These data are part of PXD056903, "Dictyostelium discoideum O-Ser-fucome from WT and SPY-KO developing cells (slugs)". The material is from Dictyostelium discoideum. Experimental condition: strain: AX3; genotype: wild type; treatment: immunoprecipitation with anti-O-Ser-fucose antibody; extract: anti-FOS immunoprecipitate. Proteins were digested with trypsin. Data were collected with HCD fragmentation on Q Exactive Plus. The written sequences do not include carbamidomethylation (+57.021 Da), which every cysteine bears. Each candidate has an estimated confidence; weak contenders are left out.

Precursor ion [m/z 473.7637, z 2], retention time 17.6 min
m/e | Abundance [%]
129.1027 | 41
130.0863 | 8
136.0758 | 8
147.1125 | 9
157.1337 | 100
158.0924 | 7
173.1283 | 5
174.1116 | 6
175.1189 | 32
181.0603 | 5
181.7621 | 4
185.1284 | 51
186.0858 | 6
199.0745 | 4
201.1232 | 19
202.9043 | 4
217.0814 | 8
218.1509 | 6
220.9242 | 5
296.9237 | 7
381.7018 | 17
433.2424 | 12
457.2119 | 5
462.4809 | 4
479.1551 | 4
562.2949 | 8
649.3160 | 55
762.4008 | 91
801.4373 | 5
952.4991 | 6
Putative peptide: AIISESQAK [98%]
Modified residues: none
Calculated mass: 945.5131 Da
Precursor mass error: -0.3 ppm
Share of listed intensity explained: 77%
Cleavages seen: 5 of 8
Protein: Vacuolin-A (vacA, O15706)
Residues: 504-512
Taxon: Dictyostelium discoideum
Observed mass: 945.513 Da
Order taken from the database: A1-I2, S4-E5, S6-Q7
Interpreted peaks: 129.10 is y1-H2O, 130.09 is y1-NH3, 147.11 is y1, 157.13 is a2, 185.13 is b2, 201.12 is y2-NH3, 217.08 is internal SE, 218.15 is y2, 381.70 is y7 2+, 433.24 is y4, 649.32 is y6, 762.40 is y7